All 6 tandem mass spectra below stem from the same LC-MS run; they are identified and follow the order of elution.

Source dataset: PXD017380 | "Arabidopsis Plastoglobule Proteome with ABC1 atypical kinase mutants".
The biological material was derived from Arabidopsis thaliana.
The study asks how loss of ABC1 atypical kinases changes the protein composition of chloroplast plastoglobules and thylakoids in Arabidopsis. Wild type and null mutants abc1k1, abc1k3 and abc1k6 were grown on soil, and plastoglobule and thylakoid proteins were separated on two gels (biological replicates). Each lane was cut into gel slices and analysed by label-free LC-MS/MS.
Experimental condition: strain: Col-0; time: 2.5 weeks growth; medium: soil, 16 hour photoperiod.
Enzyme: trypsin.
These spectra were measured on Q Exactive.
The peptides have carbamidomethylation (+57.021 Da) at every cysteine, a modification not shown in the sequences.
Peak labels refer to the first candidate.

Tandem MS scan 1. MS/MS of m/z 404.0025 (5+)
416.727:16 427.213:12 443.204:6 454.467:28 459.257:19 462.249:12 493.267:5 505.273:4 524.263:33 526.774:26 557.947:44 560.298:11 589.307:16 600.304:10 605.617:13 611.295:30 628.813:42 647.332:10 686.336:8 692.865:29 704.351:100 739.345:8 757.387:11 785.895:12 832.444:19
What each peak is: y4 = 560.298; y5 = 647.332; y6 = 704.351; y7 = 832.444; y7++ = 416.727; y9++ = 526.774; y10++ = 600.304; y11++ = 628.813; y12++ = 692.865; y12+++ = 462.249; y13++ = 757.387; y14++ = 785.895; y14+++ = 524.263; y15+++ = 557.947; y16+++ = 611.295; y6-H2O = 686.336
Proposed sequence: ALCTGEKGFGYKGSTFHR
Chance of being right: 99%
Elemental formula: C89H134N26O26S | Theoretical neutral mass: 2014.9683 Da | Error: +3.9 ppm | Protein match: Photosynthetic NDH subunit of lumenal location 5, chloroplastic (PNSL5, Q9ASS6) | Protein's organism: Arabidopsis thaliana

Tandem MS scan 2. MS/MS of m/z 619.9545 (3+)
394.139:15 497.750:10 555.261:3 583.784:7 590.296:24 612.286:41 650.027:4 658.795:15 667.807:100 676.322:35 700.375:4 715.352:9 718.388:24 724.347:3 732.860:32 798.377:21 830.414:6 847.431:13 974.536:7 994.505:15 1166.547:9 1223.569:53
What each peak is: y7 = 590.296; y8 = 718.388; y9 = 847.431; y10 = 994.505; y10++ = 497.750; y11++ = 555.261; y12 = 1166.547; y12++ = 583.784; y13 = 1223.569; y13++ = 612.286; y14++ = 676.322; y15++ = 732.860; y16++ = 798.377; b3 = 394.139; y8-H2O = 700.375; y9-NH3 = 830.414; y14-NH3++ = 667.807; y15-NH3++ = 724.347
Proposed sequence: DFMIQGGDFEKGNGTGGK
Chance of being right: 99%
Elemental formula: C79H120N22O28S | Theoretical neutral mass: 1856.8363 Da | Error: +2.9 ppm | Protein match: Photosynthetic NDH subunit of lumenal location 5, chloroplastic (PNSL5, Q9ASS6) | Protein's organism: Arabidopsis thaliana

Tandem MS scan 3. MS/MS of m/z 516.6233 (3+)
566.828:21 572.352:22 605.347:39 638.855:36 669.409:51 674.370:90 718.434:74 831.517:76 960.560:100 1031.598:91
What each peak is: y5 = 605.347; y6 = 718.434; y7 = 831.517; y8 = 960.560; y9 = 1031.598; y10++ = 566.828; y12++ = 638.855; y13++ = 674.370
Proposed sequence: SIAGSTAEILCGLKK
Chance of being right: 99%
Elemental formula: C66H118N18O22S | Theoretical neutral mass: 1546.8389 Da | Error: +5.9 ppm | Protein match: F9L1.8 protein (FNRL, Q9XI55) | Protein's organism: Arabidopsis thaliana

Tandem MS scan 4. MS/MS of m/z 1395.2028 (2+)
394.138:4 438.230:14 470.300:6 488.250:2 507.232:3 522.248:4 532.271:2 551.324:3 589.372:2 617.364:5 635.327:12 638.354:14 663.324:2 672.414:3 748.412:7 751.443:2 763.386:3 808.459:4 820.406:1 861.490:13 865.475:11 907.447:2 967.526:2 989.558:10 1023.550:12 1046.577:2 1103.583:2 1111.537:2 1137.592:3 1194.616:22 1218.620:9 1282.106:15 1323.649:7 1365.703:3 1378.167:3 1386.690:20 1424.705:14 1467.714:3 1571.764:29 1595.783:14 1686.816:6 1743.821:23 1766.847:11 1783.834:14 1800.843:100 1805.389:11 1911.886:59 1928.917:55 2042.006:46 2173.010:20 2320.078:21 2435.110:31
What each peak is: y4 = 438.230; y5 = 551.324; y6 = 638.354; y7 = 751.443; y8 = 808.459; y9 = 865.475; y11 = 1023.550; y12 = 1137.592; y13 = 1194.616; y14 = 1323.649; y15 = 1424.705; y16 = 1571.764; y17 = 1686.816; y18 = 1743.821; y19 = 1800.843; y20 = 1928.917; y21 = 2042.006; y22 = 2173.010; y23 = 2320.078; y24 = 2435.110; y25++ = 1282.106; b4 = 470.300; b5 = 617.364; b6 = 748.412; b7 = 861.490; b8 = 989.558; b9 = 1046.577; b10 = 1103.583; b11 = 1218.620; b12 = 1365.703; b14 = 1595.783; b16 = 1766.847; y19-NH3 = 1783.834; y20-NH3 = 1911.886; b22-NH3++ = 1111.537; a5 = 589.372; precursor-NH3++ = 1386.690; DFMI internal = 507.232
Proposed sequence: IIKDFMIQGGDFTEGNGTGGISIYGAK
Chance of being right: 99%
Elemental formula: C124H193N31O40S | Theoretical neutral mass: 2788.3742 Da | Error: +6.0 ppm

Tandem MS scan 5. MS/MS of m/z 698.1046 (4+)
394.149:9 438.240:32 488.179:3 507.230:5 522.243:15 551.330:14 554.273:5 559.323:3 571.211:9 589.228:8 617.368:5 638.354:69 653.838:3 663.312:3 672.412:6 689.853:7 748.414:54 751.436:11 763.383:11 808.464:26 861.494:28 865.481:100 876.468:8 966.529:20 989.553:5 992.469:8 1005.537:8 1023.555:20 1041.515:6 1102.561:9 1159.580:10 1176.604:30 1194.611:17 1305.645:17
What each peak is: y4 = 438.240; y6 = 638.354; y7 = 751.436; y8 = 808.464; y9 = 865.481; y10 = 966.529; y11 = 1023.555; y13 = 1194.611; b5 = 617.368; b6 = 748.414; b7 = 861.494; b8 = 989.553; y11-H2O = 1005.537; y13-H2O = 1176.604; y14-H2O = 1305.645; DFMI internal = 507.230; KDFM internal = 522.243
Proposed sequence: IIKDFMIQGGDFTEGNGTGGISIYGAK
Chance of being right: 90%
Elemental formula: C124H193N31O40S | Theoretical neutral mass: 2788.3742 Da | Error: +5.4 ppm

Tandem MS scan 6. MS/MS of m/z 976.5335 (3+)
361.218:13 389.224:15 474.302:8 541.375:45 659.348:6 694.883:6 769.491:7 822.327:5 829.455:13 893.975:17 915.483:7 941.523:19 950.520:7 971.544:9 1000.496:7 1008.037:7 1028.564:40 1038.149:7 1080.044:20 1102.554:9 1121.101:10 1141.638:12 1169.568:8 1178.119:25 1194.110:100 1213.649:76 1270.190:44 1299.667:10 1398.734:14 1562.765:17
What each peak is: y5 = 541.375; y7 = 769.491; y9 = 941.523; y10 = 1028.564; y11 = 1141.638; y13 = 1398.734; y21++ = 1178.119; y22++ = 1213.649; y23++ = 1270.190; b4 = 389.224; b12++ = 659.348; b15++ = 829.455; b16++ = 893.975; b17++ = 950.520; b20++ = 1080.044; b22++ = 1194.110; b12-H2O = 1299.667
Proposed sequence: ALGFIADEKSREVLQELSGDLDPIIAK
Chance of being right: 90%
Elemental formula: C130H215N33O43 | Theoretical neutral mass: 2926.5652 Da | Error: +4.6 ppm